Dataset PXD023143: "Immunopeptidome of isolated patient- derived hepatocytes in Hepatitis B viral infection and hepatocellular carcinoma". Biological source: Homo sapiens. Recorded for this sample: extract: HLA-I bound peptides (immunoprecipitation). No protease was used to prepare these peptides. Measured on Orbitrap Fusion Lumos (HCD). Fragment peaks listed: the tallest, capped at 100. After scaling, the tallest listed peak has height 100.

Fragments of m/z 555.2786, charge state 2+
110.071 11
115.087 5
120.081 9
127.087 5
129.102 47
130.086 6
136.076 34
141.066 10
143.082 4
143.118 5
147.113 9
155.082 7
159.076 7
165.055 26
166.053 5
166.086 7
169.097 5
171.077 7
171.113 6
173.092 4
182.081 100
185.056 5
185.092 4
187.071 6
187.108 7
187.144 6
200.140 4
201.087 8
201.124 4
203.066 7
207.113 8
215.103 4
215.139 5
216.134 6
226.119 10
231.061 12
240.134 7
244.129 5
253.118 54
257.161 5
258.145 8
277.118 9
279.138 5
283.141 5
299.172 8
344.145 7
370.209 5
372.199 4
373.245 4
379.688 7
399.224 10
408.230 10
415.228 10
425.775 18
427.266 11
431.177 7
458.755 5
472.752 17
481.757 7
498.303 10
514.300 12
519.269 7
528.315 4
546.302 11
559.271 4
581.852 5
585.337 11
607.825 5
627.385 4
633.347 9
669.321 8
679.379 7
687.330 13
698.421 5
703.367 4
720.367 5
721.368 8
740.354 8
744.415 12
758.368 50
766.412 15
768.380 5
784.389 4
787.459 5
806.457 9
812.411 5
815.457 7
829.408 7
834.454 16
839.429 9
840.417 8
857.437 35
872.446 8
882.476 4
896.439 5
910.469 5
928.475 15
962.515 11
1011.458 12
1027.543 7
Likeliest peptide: DDLSKQAVAY
Probability correct: 99%
Mods: none | Precursor mass error: +2.3 ppm | Share of listed intensity explained: 43% | Bonds covered: 8 of 9 | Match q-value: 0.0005 | Source protein: ATP synthase F(1) complex subunit alpha, mitochondrial (ATP5F1A, P25705) | Location: 312-321 | Organism: Homo sapiens | Precursor neutral mass: 1108.543 Da
Fragment matches:
- 136.08: immonium Y
- 182.08: y1
- 203.07: a2
- 231.06: b2
- 253.12: y2
- 299.17: int. QAV
- 344.15: b3
- 370.21: int. QAVA
- 379.69: b7++
- 415.23: int. SKQA
- 427.27: int. KQAV
- 431.18: b4
- 559.27: b5
- 669.32: b6-H2O
- 679.38: y6
- 687.33: b6
- 740.35: b7-H2O
- 758.37: b7
- 766.41: y7
- 839.43: b8-H2O
- 840.42: b8-NH3
- 857.44: b8
- 910.47: b9-H2O
- 928.48: b9